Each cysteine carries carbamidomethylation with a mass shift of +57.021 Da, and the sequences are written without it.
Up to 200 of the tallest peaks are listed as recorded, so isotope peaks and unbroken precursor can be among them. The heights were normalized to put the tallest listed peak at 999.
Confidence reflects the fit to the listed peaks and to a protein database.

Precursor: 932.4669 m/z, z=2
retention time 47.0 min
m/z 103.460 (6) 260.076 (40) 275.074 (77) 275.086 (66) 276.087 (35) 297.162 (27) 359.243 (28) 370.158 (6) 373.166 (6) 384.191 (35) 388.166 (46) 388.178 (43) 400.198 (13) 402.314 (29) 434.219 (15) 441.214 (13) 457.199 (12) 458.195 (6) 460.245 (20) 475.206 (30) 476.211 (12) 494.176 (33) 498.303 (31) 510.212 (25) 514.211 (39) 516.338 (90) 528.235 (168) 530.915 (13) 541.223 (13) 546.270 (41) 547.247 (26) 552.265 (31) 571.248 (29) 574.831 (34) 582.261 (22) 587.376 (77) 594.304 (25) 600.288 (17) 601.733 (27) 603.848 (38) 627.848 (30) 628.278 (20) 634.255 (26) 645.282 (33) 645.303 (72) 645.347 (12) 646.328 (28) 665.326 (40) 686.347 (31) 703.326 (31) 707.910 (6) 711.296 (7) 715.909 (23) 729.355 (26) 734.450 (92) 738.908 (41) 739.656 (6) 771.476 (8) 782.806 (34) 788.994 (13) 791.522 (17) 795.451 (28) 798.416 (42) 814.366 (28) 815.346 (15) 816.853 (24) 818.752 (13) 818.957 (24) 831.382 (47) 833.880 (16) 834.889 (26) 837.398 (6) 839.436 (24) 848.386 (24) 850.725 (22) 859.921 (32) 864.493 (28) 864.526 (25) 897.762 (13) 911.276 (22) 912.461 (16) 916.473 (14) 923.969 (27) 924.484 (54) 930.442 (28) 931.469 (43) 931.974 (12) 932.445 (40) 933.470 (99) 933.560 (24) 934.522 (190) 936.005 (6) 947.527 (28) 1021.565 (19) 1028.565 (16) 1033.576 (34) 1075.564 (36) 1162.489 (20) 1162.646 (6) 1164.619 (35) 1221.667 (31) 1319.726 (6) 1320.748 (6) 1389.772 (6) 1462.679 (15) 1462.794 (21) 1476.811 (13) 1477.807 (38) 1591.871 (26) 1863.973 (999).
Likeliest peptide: NCLSAVGEVAEFANVRK
Confidence: 90%
PTMs: only the fixed ones
Molecular formula: C79H130N24O26S
Monoisotopic mass: 1862.9309 Da
Share of listed intensity explained: 26%
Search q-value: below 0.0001
Observed mass: 1862.919 Da
Residues whose order the peaks leave open: N1-C2, A5-V6, A10-E11, V15-K17
Fragment ions:
m/z 516.338: y4
m/z 587.376: y5
m/z 734.450: y6
m/z 934.522: y8
m/z 1033.576: y9
m/z 1162.646: y10
m/z 1389.772: y13
m/z 1476.811: y14
m/z 738.908: y14++
m/z 795.451: y15++
m/z 275.086: b2
m/z 388.166: b3
m/z 475.206: b4
m/z 645.303: b6
m/z 831.382: b8
m/z 930.442: b9
m/z 1462.679: b14
m/z 370.158: b3-H2O
m/z 457.199: b4-H2O
m/z 528.235: b5-H2O
m/z 628.278: b6-NH3
m/z 923.969: prec-NH3++
m/z 476.211: b4 13C

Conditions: Sample source (organism): Arabidopsis thaliana. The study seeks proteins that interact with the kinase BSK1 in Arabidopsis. Sample details: material: seedlings; time: 10 days; extract: anti-GFP immunoprecipitation. For digestion, trypsin was used. Which instrument and fragmentation? timsTOF Pro and CID.